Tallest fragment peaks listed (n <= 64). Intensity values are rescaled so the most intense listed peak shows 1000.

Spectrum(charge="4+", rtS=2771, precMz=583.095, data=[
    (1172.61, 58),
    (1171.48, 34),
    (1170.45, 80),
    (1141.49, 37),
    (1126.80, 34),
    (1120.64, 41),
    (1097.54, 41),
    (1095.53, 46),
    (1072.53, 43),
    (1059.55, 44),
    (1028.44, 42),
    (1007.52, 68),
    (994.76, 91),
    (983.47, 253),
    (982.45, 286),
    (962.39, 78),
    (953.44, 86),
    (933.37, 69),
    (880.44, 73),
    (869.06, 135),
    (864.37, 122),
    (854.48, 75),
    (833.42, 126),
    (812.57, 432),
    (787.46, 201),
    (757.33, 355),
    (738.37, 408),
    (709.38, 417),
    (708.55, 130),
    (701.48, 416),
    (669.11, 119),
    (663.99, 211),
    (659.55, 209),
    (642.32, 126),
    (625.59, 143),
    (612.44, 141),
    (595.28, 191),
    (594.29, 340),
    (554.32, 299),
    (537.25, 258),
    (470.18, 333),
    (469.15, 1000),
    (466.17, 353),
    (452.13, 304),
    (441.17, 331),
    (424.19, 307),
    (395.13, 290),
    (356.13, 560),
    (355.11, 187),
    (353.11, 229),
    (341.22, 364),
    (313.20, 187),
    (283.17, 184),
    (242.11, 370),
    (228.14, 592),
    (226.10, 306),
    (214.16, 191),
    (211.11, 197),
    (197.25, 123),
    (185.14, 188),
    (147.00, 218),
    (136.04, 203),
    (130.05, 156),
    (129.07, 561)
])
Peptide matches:
  VQIDHISSLIKLPKPEVERK 99%
Formula: C105H181N29O30; Calculated monoisotopic mass: 2328.3529 Da; Explained intensity: 36%; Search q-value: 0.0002
Assigned peaks:
m/z 147.00: y1
m/z 757.33: y6
m/z 982.45: y8
m/z 1095.53: y9
m/z 612.44: y10^2
m/z 669.11: y11^2
m/z 812.57: y14^2
m/z 869.06: y15^2
m/z 625.59: y16^3
m/z 663.99: y17^3
m/z 701.48: y18^3
m/z 228.14: b2
m/z 341.22: b3
m/z 880.44: b8
m/z 441.17: b8^2
m/z 787.46: b14^2
m/z 129.07: y1-18
m/z 642.32: y5-18
m/z 211.11: b2-17
m/z 313.20: a3

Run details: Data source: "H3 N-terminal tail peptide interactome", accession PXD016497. Sample: Xenopus laevis. Conditions of this sample: material: egg extract; extract: biotinylated H3.3 N-terminal tail peptide pull-down, streptavidin beads. Protease: trypsin. The peptide ions were fragmented by HCD; the mass spectrometer was Orbitrap Fusion. MS2 resolution: low (0.5 m/z tolerance).